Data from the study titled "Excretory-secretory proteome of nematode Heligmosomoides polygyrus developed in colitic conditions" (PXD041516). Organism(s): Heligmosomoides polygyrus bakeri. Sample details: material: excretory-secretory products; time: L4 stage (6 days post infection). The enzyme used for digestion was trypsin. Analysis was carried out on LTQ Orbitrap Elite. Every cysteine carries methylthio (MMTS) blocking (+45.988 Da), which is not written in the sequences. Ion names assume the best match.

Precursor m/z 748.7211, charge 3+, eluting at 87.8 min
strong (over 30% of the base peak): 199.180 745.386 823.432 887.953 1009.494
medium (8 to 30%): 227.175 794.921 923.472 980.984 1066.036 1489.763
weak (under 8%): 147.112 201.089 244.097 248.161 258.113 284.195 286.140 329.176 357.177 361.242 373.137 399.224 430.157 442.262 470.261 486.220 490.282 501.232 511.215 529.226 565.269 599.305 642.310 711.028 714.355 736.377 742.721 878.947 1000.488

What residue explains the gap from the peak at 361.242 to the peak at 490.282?
The gap comes to 129.040. The residue that fits is glutamate (E), residue mass 129.043.

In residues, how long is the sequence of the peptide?
Number of residues: 21.

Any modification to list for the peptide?
None to report.

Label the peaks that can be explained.
147.112: y(1)
199.180: a(2)
201.089: int AE
227.175: b(2)
248.161: y(2)
284.195: b(3)
286.140: int LGD
357.177: int LGDA
361.242: y(3)
373.137: int GDAE
399.224: b(4)
442.262: a(5)
470.261: b(5)
490.282: y(4)
599.305: b(6)
711.028: y(20)^3
736.377: y(13)-H2O^2
742.721: p-H2O^3
745.386: y(13)^2
794.921: y(14)^2
823.432: y(15)^2
878.947: y(16)-H2O^2
887.953: y(16)^2
980.984: y(18)^2
1000.488: y(19)-H2O^2
1009.494: y(19)^2
1066.036: y(20)^2
1489.763: y(13)

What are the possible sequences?
LLGDAEGVPAQYRPSAEELTK
Estimated confidence: 98%